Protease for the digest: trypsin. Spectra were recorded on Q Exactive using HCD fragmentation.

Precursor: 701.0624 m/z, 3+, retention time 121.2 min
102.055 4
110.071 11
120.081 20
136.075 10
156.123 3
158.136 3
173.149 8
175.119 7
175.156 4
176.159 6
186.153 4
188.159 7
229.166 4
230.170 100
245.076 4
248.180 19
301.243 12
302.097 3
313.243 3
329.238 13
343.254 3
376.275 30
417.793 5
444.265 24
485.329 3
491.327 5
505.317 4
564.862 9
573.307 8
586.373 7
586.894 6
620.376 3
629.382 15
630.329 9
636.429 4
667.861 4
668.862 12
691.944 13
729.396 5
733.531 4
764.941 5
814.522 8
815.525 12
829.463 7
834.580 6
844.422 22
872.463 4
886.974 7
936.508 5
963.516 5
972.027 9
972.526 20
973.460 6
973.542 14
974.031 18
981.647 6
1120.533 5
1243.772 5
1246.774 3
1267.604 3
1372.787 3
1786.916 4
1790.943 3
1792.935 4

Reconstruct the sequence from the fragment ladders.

Since the precursor at m/z 701.0624 has charge 3+, its neutral mass is 2100.165 Da.

y series | from C-terminus | start H2O + H+ (19.018):
y1 376.275: +357.257 = K(+229.16)
y2 733.531: +357.256 = K(+229.16)
y3 834.580: +101.049 = T
y4 981.647: +147.067 = F
y 1372.787: +391.140 = residues not identified by this step
Beyond the last y ion, up to the whole peptide (MH+): 728.39 = residues not identified by this step

We read the b series from the N-terminus, starting from a proton (1.007):
b1 329.238: +328.231 = V with the terminal +229.16
b2 444.265: +115.027 = D
b3 573.307: +129.042 = E
b4 630.329: +57.022 = G
b5 729.396: +99.067 = V
b6 844.422: +115.026 = D
b7 973.460: +129.038 = E
b8 1120.533: +147.073 = F
b9 1267.604: +147.071 = F
From the last b ion to the whole peptide (MH+ - H2O): 815.56 = residues not identified by this step

With a calculated mass of 2100.171 Da, [+229.1629]-VDEGVDEFFTK[+229.1629]K[+229.1629] is the matched peptide.

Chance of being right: 99%
Peaks accounted for: 102.055 (imm E), 120.081 (imm F), 230.170 (cleaved tag), 301.243 (a1), 302.097 (internal DEG), 329.238 (b1), 376.275 (y1), 417.793 (y3++), 444.265 (b2), 491.327 (y4++), 564.862 (y5++), 573.307 (b3), 620.376 (y6-H2O++), 629.382 (y6++), 630.329 (b4), 729.396 (b5), 733.531 (y2), 764.941 (y9++), 829.463 (y10++), 834.580 (y3), 844.422 (b6), 886.974 (y11++), 973.460 (b7), 981.647 (y4), 1120.533 (b8), 1267.604 (b9), 1372.787 (y7)